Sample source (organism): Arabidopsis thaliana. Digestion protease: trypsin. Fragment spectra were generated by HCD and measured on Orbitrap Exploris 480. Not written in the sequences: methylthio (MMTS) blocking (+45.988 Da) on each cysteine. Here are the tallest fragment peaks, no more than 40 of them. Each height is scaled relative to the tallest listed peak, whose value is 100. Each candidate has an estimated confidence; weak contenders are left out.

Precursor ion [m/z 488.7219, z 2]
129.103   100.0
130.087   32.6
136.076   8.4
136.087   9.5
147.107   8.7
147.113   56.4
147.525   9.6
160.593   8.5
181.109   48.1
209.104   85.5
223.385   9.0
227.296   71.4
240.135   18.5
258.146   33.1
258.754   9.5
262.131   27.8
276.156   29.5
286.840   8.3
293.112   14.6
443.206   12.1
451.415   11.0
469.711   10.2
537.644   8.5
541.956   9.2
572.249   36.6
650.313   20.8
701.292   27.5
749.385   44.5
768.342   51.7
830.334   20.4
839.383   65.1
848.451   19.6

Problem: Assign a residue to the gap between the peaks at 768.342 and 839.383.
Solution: The two peaks differ by 71.041; this matches alanine (A), residue mass 71.037.

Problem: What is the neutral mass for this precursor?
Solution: Neutral mass = 2 × (m/z − 1.00728) = 975.429 Da.

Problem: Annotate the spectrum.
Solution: [(129.103, "y1-H2O"), (209.104, "b2"), (839.383, "y7"), (147.113, "y1"), (768.342, "y6"), (181.109, "a2"), (572.249, "b5"), (258.146, "y2-H2O"), (130.087, "y1-NH3"), (276.156, "y2"), (262.131, "b3-H2O"), (701.292, "b6"), (830.334, "b7"), (293.112, "internal YE"), (443.206, "b4"), (136.076, "Y immonium")]

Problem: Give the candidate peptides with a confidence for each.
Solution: HAAYEEEK
Conf.: high

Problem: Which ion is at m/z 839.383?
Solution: The peak at m/z 839.383 belongs to y7, i.e. the last 7 residues (AAYEEEK), charge 1+.

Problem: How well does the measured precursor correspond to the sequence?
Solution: Calculated m/z 488.7222 implies an error of -0.5 ppm.